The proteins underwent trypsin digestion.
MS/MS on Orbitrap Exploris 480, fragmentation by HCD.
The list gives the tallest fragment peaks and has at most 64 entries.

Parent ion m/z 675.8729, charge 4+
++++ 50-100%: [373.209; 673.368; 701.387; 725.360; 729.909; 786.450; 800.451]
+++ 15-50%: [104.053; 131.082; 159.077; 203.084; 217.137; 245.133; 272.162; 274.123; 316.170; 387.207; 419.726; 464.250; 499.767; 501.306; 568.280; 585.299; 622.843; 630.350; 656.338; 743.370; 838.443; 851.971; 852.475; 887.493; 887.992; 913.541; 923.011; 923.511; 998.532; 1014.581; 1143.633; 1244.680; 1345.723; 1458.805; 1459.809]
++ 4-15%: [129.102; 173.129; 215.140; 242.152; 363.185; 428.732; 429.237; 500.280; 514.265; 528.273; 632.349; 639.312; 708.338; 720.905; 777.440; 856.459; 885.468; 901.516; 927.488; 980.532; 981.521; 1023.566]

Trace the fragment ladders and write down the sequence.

Neutral mass 2699.462 Da (precursor m/z 675.8729, 4+).

Starting from water plus a proton (19.018), the y series reads from the C-terminus:
y? 373.209: +354.191 = a gap (residues unknown)
y? 501.306: +128.097 = K
y? 630.350: +129.044 = E
y? 701.387: +71.037 = A
y? 800.451: +99.064 = V
y? 913.541: +113.090 = L/I
y? 1014.581: +101.040 = T
y? 1143.633: +129.052 = E
y? 1244.680: +101.047 = T
y? 1345.723: +101.043 = T
y? 1458.805: +113.082 = L/I
How far from the last y ion to MH+? 1241.66 = a gap (residues unknown)

b series | from N-terminus | start H+ (1.007):
b2 159.077: +158.070 = a gap consistent with A + S, or G + T
b3 272.162: +113.085 = L/I
b5 514.265: +242.103 = a gap consistent with N + Q
b6 585.299: +71.034 = A
b7 656.338: +71.039 = A
b8 743.370: +87.032 = S
b9 856.459: +113.089 = L/I
b10 927.488: +71.029 = A
b11 998.532: +71.044 = A

Between the cleavages of b 998.532 and y 1458.805, by the precursor mass: 244.14 = a gap consistent with F + P, or L/I + M

Reading, N- to C-terminus: <gap 158.070>L<gap 242.103>AASLAA<gap 244.14>LTTETLVAEK<gap 354.191> (unresolved stretches are given as masses). L is written for L/I.

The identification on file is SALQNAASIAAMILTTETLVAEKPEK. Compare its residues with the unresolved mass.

158.070 = SA (calculated 158.069)
242.103 = QN (calculated 242.102)
244.14 = MI (calculated 244.125)
354.191 = PEK (calculated 354.190)
Calculated mass 2699.442 Da; observed 2699.462 Da.

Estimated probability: 99%
Fragment ions:
- 729.909: y13^2
- 673.368: y12^2
- 701.387: y6
- 786.450: y14^2
- 800.451: y7
- 373.209: y3
- 725.360: b8-H2O
- 104.053: M immonium
- 1345.723: y12
- 1014.581: y9
- 887.992: y16^2 iso1
- 852.475: y15^2 iso1
- 743.370: b8
- 923.511: y17^2 iso1
- 1244.680: y11
- 501.306: y4
- 887.493: y16^2
- 851.971: y15^2
- 622.843: y11^2
- 1143.633: y10
- 923.011: y17^2
- 913.541: y8
- 585.299: b6
- 131.082: a2
- 217.137: int MI-CO
- 1459.809: y13 iso1
- 998.532: b11
- 1458.805: y13
- 630.350: y5
- 272.162: b3
- 159.077: b2
- 838.443: b9-H2O
- 274.123: int AAM
- 245.133: int MI
- 203.084: int AM
- 387.207: int IAAM
- 316.170: int AMI
- 568.280: b6-NH3
- 656.338: b7
- 927.488: b10
- 514.265: b5
- 129.102: y1-H2O
- 856.459: b9
- 720.905: y13-H2O^2
- 639.312: b7-NH3
- 777.440: y14-H2O^2
- 215.140: int LT
- 242.152: y4-H2O^2